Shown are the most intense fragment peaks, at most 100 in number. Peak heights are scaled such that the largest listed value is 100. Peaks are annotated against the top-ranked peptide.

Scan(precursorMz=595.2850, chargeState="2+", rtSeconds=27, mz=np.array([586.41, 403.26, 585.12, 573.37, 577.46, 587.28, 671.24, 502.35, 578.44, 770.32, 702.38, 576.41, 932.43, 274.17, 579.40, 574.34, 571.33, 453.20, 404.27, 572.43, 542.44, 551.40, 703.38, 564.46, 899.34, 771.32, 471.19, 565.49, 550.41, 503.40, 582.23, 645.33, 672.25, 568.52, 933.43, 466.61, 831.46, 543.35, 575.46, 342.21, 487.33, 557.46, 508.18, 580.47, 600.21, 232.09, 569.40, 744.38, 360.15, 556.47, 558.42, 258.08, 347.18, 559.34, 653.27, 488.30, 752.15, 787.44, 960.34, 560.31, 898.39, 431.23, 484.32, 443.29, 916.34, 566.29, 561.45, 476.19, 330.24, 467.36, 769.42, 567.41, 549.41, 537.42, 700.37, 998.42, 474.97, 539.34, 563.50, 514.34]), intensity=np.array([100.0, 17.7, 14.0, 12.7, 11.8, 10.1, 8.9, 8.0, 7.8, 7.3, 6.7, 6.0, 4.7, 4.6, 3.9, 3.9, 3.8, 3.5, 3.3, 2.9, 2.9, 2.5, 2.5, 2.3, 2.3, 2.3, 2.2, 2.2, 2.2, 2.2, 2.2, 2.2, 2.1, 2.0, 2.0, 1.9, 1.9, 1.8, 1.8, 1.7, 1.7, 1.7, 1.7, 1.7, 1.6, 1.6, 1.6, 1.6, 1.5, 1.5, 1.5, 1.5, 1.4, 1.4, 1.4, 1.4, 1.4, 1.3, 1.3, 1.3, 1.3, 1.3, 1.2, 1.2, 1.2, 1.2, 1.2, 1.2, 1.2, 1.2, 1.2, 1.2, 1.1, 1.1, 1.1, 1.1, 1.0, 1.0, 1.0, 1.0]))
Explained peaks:
- 274.17: y2 +VR
- 403.26: y3 +E
- 502.35: y4 +V
- 573.37: y5 +A
- 702.38: y6 +E
- 932.43: y8 +TE
- 471.19: b4-17
- 671.24: b6-17
- 770.32: b7-17
- 899.34: b8-17
- 586.41: p-18^2+
- 404.27: y3 M+1
- 503.40: y4 M+1
- 574.34: y5 M+1
- 672.25: b6-17 M+1
- 703.38: y6 M+1
- 771.32: b7-17 M+1
- 933.43: y8 M+1
Suggested sequence: QETEEAVEVR, probability 99%
Molecular formula: C48H80N14O21 | Explained intensity: 57% | Bond coverage: 6 of 9 | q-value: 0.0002 | Order not shown by the fragments: Q1-E2, T3-E4, V9-R10

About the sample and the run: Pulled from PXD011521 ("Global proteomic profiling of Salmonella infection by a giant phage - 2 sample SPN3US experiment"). Cells pelleted and boiled in SDS buffer; SDS-PAGE with six gel slices per lane; TCEP reduction, iodoacetamide alkylation, trypsin digestion; label-free HPLC-ESI-MS/MS on an LTQ Orbitrap Velos Pro. Digestion: trypsin. Run on LTQ Orbitrap Velos. Expect fragment mass errors of up to 0.5 m/z.